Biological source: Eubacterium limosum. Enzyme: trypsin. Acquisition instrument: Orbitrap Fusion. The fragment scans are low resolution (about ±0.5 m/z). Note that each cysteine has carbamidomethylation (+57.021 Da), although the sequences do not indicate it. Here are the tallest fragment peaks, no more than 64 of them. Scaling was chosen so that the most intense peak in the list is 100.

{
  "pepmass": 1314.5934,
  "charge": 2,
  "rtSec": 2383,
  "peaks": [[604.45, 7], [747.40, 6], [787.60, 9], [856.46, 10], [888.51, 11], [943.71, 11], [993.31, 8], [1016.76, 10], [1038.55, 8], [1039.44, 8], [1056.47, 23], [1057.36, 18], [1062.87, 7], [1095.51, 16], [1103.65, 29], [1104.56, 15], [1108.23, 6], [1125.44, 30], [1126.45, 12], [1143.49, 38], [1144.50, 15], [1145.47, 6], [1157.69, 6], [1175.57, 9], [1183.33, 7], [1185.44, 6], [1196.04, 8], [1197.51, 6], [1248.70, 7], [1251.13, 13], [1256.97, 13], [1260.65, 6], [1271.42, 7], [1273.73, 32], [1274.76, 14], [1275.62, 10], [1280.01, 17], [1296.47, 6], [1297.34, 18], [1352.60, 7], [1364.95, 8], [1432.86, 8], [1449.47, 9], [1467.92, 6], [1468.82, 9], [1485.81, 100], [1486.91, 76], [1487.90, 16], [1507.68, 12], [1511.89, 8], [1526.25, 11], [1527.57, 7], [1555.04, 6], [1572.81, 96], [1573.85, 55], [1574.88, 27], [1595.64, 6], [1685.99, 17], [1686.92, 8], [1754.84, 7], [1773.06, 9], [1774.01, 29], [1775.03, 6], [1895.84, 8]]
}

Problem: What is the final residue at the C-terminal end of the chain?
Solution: Lysine [K].

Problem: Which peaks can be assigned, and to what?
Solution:
y7 787.60
y8 +T 888.51
y9 +Q 1016.76
y10 +S 1103.65
y12 +GL 1273.73
y14 +PD 1485.81
y15 +S 1572.81
y16 +L 1685.99
y17 +S 1773.06
b7 856.46
b9 +SL 1056.47
b10 +S 1143.49
y14-H2O 1467.92
y14-NH3 1468.82
y17-H2O 1754.84
b9-H2O 1038.55
b10-H2O 1125.44
b14-H2O 1507.68
b15-NH3 1595.64
b18-NH3 1895.84
b9 M+1 1057.36
y10 M+1 1104.56
b10-H2O M+1 1126.45
b10 M+1 1144.50
y12 M+1 1274.76
y14 M+1 1486.91
y15 M+1 1573.85
y16 M+1 1686.92

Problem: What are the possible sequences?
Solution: {"DSGCECFSLSPDGLSQTALDILDK": "secure, 99%"}

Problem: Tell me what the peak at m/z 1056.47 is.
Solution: At m/z 1056.47 the ion is b9, which denotes the first 9 residues (DSGCECFSL), charge 1+.